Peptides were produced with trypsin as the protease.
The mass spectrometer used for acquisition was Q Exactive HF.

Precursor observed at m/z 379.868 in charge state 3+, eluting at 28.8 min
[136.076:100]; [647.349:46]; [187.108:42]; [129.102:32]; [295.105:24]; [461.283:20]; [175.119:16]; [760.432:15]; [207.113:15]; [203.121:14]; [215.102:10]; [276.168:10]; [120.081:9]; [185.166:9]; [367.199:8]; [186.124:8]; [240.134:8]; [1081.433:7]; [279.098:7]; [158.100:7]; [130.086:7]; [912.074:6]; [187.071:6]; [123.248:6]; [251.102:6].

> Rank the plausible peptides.
YDVIGEGKTR (prob. 0.99)

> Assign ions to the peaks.
Imm-Y = 136.076 | y1 = 175.119 | GK internal = 186.124 | GE internal = 187.071 | DV-28 internal = 187.108 | DV internal = 215.102 | a2 = 251.102 | y2 = 276.168 | b2 = 279.098 | y4 = 461.283 | y6 = 647.349 | y7 = 760.432

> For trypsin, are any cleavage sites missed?
The enzyme failed to cut after K8, giving a count of 1.